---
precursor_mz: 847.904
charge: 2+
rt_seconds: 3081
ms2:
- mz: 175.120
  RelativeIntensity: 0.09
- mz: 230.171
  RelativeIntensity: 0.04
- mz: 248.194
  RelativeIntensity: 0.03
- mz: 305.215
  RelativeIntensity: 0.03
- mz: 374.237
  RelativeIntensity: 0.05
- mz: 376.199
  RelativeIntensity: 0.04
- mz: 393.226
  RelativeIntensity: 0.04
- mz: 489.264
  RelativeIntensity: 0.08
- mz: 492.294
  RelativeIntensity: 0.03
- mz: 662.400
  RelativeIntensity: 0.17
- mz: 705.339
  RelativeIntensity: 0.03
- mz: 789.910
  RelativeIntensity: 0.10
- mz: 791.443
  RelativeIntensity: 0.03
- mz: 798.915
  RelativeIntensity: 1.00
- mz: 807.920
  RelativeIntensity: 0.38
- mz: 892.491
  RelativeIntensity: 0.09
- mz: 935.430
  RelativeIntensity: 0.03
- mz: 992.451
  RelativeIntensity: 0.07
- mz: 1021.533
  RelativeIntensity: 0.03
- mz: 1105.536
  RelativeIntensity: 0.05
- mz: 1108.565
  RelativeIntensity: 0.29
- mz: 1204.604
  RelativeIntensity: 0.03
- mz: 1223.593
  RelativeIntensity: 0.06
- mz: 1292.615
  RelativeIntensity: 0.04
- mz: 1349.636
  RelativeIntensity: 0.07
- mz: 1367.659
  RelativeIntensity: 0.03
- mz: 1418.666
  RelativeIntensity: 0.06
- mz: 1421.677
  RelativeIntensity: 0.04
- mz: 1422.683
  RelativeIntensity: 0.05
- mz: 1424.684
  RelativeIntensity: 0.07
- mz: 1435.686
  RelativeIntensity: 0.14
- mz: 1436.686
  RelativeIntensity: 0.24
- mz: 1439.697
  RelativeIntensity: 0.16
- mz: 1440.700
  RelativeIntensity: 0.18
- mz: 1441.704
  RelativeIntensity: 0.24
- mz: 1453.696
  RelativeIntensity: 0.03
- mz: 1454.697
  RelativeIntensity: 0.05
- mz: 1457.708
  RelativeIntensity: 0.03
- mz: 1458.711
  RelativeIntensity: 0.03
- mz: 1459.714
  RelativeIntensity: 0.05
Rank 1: (+304.21)-S(+79.97)DSETEGLVFAR - 0.99
Modified residues: a TMTpro tag on the N-terminus and phosphorylation on S1
Intensity explained: 51%
Protein: Erythrocyte membrane protein band 4.1 like 1 (Epb41l1, E9PV14)
Protein's organism: Mus musculus
Measured neutral mass: 1693.793 Da
Marked peaks: y1 (175.120); whole tag (305.215); y3-NH3 (376.199); y3 (393.226); b2-H3PO4 (489.264); y4 (492.294); y6 (662.400); b4-H3PO4 (705.339); y7 (791.443); prec-H3PO4++ (798.915); y8 (892.491); b6-H3PO4 (935.430); b7-H3PO4 (992.451); y9 (1021.533); b8-H3PO4 (1105.536); y10 (1108.565); b9-H3PO4 (1204.604); y11 (1223.593)

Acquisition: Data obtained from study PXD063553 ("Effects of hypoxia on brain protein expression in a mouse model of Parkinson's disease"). Species sampled: Mus musculus. Experimental condition: strain: C57BL/6J; material: substantia nigra; extract: phosphopeptide enrichment (Fe-NTA); method: TMTpro multiplex, Orbitrap LC-MS/MS; mixed conditions: alpha-synuclein monomer or preformed fibril injection, normoxia (21% oxygen) or hypoxia (11% oxygen). The peptides result from digestion with trypsin. Fragmentation used: HCD.